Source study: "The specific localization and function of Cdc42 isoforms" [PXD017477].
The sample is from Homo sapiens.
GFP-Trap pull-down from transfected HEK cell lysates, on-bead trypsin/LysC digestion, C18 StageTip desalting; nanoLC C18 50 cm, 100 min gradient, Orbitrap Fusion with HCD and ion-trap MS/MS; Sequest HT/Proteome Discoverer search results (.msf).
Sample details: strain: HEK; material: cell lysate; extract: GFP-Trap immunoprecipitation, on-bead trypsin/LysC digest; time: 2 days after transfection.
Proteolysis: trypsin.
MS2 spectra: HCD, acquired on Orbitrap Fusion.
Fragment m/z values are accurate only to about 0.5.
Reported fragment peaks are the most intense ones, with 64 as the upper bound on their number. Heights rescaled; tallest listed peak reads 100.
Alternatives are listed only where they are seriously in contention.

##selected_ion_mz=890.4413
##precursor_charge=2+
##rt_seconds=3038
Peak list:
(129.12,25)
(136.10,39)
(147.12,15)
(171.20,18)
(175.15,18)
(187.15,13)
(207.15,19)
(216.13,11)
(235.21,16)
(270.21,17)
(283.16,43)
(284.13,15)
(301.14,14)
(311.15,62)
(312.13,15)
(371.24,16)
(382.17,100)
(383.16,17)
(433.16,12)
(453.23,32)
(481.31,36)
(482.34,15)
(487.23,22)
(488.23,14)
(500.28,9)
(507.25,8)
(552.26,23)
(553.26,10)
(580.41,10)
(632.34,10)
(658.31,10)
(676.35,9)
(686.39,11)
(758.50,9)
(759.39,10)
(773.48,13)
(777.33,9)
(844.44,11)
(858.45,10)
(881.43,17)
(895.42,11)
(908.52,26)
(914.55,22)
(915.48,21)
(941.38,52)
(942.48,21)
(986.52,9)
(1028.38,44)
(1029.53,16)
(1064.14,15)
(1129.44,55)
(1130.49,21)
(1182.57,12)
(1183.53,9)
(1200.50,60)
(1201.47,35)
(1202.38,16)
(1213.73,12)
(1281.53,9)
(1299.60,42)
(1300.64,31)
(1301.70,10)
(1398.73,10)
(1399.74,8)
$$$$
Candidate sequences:
1. FYAVVATSPASWESHK	confident, 99%
Modifications: none | Theoretical neutral mass: 1778.8628 Da | Precursor error: +3.0 ppm | Intensity explained: 67% | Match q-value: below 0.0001 | From protein: Unconventional myosin-XIX (MYO19, Q96H55) | Protein positions: 148-163 | Protein's organism: Homo sapiens | Precursor neutral mass: 1778.868 Da | Order not fixed by the main ion series: F1-Y2, A10-S11
Annotation: {"y1": 147.12, "y2": 284.13, "y3": 371.24, "y4": 500.28, "y5": 686.39, "y7": 844.44, "y8": 941.38, "y9": 1028.38, "y10": 1129.44, "y11": 1200.50, "y12": 1299.60, "y13": 1398.73, "b2": 311.15, "b3": 382.17, "b4": 481.31, "b5": 580.41, "y1-H2O": 129.12, "y12-H2O": 1281.53, "a2": 283.16, "a4": 453.23, "a5": 552.26, "precursor-H2O 2+": 881.43, "immonium Y": 136.10, "b3 isotope": 383.16, "b4 isotope": 482.34, "y8 isotope": 942.48, "y9 isotope": 1029.53, "y10 isotope": 1130.49, "y11 isotope": 1201.47, "y12 isotope": 1300.64, "y13 isotope": 1399.74}